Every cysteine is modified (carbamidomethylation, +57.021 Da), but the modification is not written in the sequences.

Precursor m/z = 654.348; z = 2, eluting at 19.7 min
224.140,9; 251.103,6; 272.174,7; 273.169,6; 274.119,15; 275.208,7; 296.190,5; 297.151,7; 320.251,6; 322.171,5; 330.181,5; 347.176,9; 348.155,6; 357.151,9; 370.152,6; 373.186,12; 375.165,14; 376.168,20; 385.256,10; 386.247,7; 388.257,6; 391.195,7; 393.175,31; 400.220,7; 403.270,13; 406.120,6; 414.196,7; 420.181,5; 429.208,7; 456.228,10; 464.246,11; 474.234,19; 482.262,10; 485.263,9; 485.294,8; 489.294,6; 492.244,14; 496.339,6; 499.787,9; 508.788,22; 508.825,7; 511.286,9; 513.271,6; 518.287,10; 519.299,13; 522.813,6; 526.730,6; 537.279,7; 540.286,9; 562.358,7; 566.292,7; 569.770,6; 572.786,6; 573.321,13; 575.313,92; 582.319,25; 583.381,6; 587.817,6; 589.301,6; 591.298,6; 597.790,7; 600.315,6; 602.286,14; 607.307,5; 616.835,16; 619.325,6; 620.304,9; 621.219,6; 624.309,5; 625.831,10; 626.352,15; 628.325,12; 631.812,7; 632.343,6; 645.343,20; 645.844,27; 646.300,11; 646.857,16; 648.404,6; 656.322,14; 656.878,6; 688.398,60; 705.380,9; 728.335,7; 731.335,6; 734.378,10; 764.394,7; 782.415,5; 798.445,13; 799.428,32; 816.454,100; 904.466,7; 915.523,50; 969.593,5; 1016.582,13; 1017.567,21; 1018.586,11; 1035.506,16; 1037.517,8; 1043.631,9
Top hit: GSFTVQIGDQKK, 99%
PTMs: none; Theoretical neutral mass: 1306.6881 Da; Share of listed intensity explained: 56%; Backbone bonds with an ion: 10 of 11; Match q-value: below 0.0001; Observed mass: 1306.681 Da; Order taken from the database: none
Annotated peaks: 816.454 [y(7)], 575.313 [y(5)], 688.398 [y(6)], 915.523 [y(8)], 799.428 [y(7)-NH3], 393.175 [b(4)], 645.844 [p-NH3++], 582.319 [y(10)++], 508.788 [y(9)++], 645.343 [p-H2O++], 474.234 [b(5)-H2O], 616.835 [y(11)-H2O++], 274.119 [b(3)-H2O], 492.244 [b(5)], 375.165 [b(4)-H2O], 602.286 [b(6)-H2O], 1016.582 [y(9)], 573.321 [y(10)-H2O++], 403.270 [y(3)], 798.445 [y(7)-H2O], 464.246 [a(5)], 518.287 [y(4)], 385.256 [y(3)-H2O], 625.831 [y(11)++], 499.787 [y(9)-H2O++], 620.304 [b(6)], 400.220 [y(7)-NH3++], 275.208 [y(2)], 414.196 [internal QIGD], 429.208 [internal GDQK], 572.786 [b(11)-NH3++]

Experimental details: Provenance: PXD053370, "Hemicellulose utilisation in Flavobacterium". The sample is from Flavobacterium sp. F52. Cultures harvested at mid-late growth, lysed by boiling in LDS buffer, single SDS-PAGE gel band excised, reduced/alkylated, trypsin digested; nanoLC-ESI-MS/MS on Orbitrap Fusion, 60 min gradient, 25 cm column; MaxQuant LFQ. Recorded for this sample: strain: DSM2064 (UW101); material: whole cells; medium: minimal A medium with xyloglucan. The protease here was trypsin. The experiment used Orbitrap Fusion as its mass spectrometer.